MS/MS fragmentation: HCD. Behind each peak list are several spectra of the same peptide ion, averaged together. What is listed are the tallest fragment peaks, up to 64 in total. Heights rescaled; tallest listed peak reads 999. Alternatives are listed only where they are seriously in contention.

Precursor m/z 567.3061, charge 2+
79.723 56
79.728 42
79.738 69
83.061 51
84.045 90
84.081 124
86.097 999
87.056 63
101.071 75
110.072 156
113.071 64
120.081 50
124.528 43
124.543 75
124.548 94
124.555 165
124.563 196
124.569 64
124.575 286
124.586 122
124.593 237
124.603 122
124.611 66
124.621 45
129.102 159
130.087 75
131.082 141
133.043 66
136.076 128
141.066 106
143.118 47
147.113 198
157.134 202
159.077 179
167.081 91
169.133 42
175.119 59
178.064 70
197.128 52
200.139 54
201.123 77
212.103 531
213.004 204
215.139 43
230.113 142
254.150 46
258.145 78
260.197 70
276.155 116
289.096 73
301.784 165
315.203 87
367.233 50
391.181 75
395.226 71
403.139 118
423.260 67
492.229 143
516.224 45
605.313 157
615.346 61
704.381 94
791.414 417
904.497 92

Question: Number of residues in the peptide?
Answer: Length: 11 residues.

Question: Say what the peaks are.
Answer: 147.113 -> y1, 276.155 -> y2, 391.181 -> y3, 492.229 -> y4, 605.313 -> y5, 704.381 -> y6, 791.414 -> y7, 904.497 -> y8, 159.077 -> b2, 230.113 -> b3, 129.102 -> y1-18, 130.087 -> y1-17, 258.145 -> y2-18, 141.066 -> b2-18, 212.103 -> b3-18, 131.082 -> a2, 197.128 -> int(LT-18), 201.123 -> int(IS), 215.139 -> int(LT), 84.045 -> immonium E-18, 84.081 -> immonium K-17, 86.097 -> immonium L/I

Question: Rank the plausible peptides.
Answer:
#1 ASAISVLTDEK - very high